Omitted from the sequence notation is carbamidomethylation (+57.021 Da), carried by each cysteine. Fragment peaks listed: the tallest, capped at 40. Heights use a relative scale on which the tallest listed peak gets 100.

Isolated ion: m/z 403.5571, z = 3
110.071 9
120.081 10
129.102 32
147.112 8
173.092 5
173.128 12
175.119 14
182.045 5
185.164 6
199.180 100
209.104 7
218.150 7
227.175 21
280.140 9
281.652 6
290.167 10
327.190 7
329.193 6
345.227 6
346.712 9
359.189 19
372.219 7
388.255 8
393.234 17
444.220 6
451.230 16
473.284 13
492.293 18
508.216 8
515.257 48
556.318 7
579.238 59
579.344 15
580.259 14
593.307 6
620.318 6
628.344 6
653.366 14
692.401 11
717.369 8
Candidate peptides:
  HAALVPM(ox)QVAR [99%]
Elemental formula: C52H89N17O14S; Calculated monoisotopic mass: 1207.6496 Da; Error: -0.1 ppm; Share of listed intensity explained: 21%; Cleavages seen: 7 of 10; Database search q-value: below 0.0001; Measured neutral mass: 1207.649 Da; Stretches of unproven order: H1-A2, L4-V5, V9-A10
Marked peaks: 175.119 y1; 345.227 y3; 473.284 y4; 620.318 y5; 717.369 y6; 359.189 y6++; 209.104 b2; 280.140 b3; 492.293 b5; 556.318 y5-CH4SO; 327.190 y6-CH4SO++; 110.071 Imm-H

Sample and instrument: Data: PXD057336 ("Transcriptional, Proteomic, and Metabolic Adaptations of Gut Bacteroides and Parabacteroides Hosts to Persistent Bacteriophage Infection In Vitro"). Digestion protease: trypsin. Acquisition: HCD on Orbitrap Exploris 480.